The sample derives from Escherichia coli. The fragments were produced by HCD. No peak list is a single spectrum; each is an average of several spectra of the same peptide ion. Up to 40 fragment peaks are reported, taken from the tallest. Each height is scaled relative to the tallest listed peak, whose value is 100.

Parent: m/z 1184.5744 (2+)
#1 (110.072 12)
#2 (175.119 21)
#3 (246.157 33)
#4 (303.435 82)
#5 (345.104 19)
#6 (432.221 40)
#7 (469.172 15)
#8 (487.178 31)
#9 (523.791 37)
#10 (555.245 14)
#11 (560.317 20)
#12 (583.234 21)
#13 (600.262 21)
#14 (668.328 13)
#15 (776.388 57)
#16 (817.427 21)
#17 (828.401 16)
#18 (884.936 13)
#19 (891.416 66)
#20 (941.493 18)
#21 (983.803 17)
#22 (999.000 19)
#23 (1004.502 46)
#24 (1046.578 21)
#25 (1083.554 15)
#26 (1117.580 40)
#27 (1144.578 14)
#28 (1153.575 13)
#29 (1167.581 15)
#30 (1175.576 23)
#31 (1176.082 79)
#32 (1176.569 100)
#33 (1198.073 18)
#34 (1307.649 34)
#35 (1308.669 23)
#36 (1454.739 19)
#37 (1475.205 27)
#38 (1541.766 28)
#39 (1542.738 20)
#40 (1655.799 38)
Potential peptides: {"AANDDLLNSFW[Trp->Kynurenin]LLDSEKGEAR": "very high, 99%"}
Formula: C102H158N28O37
Bond coverage: 15 of 20
Protein: Autonomous glycyl radical cofactor (grcA, P68066)
Residues: 10-30
Protein's organism: Escherichia coli
Order not shown by the fragments: A1-D4, S15-E16, G18-E19
Peak assignments: y1 = 175.119, y2 = 246.157, NDD internal = 345.104, y4 = 432.221, b5-H2O = 469.172, b5 = 487.178, y5 = 560.317, b6-NH3 = 583.234, b6 = 600.262, y7 = 776.388, y14++ = 828.401, y15++ = 884.936, y8 = 891.416, y16++ = 941.493, y17++ = 999.000, y9 = 1004.502, y10 = 1117.580, p-H2O++ = 1175.576, p-NH3++ = 1176.082, p-NH3++ iso1 = 1176.569, y11 = 1307.649, y11 iso1 = 1308.669, y12 = 1454.739, y13 = 1541.766, y14 = 1655.799